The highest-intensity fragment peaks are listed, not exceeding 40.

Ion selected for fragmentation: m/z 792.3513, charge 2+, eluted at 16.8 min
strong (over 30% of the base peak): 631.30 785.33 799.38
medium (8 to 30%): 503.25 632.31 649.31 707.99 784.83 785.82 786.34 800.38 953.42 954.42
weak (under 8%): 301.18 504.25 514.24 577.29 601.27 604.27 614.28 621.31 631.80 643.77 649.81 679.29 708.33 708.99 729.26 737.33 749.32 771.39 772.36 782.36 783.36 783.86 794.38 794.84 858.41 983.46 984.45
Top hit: PGYGQQPAPSSTSGSY
P(correct): 0.90
Alternative assignments: nothing close
Elemental formula: C68H98N18O26
Monoisotopic mass: 1582.6900 Da
Cleavages seen: 5 of 15
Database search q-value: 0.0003
From protein: RNA-binding protein FUS (FUS, P35637)
Position in protein: 98-113
Organism: Homo sapiens
Observed mass: 1582.688 Da
Order not shown by the fragments: P1-Q5, P7-A8, P9-S10, T12-Y16
Labelled peaks: 785.33 is y8, 799.38 is b8, 631.30 is b6, 953.42 is y10, 800.38 is b8 isotope, 503.25 is b5, 954.42 is y10 isotope, 614.28 is b6-NH3, 983.46 is b10, 782.36 is b8-NH3, 504.25 is b5 isotope, 601.27 is y6, 771.39 is a8, 984.45 is b10 isotope, 514.24 is y5

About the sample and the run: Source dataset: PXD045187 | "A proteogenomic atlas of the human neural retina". Organism: Homo sapiens. Experimental condition: material: neural retina; clinical group: healthy (no visual impairment). The proteins had been digested by chymotrypsin. Instrument = timsTOF Pro 2. Low-resolution MS/MS; allow 0.5 m/z on fragment masses.